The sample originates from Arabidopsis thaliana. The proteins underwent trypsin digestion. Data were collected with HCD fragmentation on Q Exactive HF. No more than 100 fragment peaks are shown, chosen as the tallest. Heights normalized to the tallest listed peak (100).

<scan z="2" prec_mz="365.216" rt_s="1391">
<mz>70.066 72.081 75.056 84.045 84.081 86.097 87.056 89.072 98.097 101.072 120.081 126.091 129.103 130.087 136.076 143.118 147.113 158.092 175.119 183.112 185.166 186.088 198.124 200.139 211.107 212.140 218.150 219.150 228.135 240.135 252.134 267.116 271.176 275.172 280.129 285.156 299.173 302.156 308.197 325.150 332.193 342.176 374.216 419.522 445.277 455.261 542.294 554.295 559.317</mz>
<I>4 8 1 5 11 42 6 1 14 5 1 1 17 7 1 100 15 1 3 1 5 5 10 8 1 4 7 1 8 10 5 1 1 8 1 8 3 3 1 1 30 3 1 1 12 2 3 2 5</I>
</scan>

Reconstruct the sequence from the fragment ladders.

The precursor has m/z 365.216 and charge 2+, which gives a neutral mass of 728.417 Da.

y series read C-terminus first; origin at water plus a proton (19.018):
y1 147.113: +128.095 = K
y2 218.150: +71.037 = A
y3 275.172: +57.022 = G
y4 332.193: +57.021 = G
y5 445.277: +113.084 = L/I
y6 559.317: +114.040 = N
Mass difference, last y ion to MH+: 170.11 = possibly A + V, or G + L/I (order not shown)

The b-ion series, read from the N-terminus, with a start of 1.007 (one proton):
b2 285.156: +284.149 = possibly Q + R (order not shown)
b4 455.261: +170.105 = possibly A + V, or G + L/I (order not shown)
Interval from the last b ion to the full peptide (MH+ less H2O): 256.15 = possibly K + Q (order not shown)

Partial sequence: (170.11 Da)NLGGAK. L = Leu or Ile.

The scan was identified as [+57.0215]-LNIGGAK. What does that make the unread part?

[+57.0215]-L accounts for the 170.11 gap (calc. 170.106).
Its calculated mass is 728.418 Da, and the precursor gives 728.417.

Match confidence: strong
Labelled peaks: [(84.081, "Imm-K-NH3"), (86.097, "Imm-L/I"), (87.056, "Imm-N"), (129.103, "y1-H2O"), (130.087, "y1-NH3"), (143.118, "a1"), (147.113, "y1"), (186.088, "internal GGA"), (200.139, "y2-H2O"), (218.150, "y2"), (228.135, "internal NI"), (275.172, "y3"), (285.156, "b2"), (299.173, "internal IGGA"), (332.193, "y4"), (342.176, "internal NIGG"), (445.277, "y5"), (455.261, "b4"), (542.294, "y6-NH3"), (559.317, "y6")]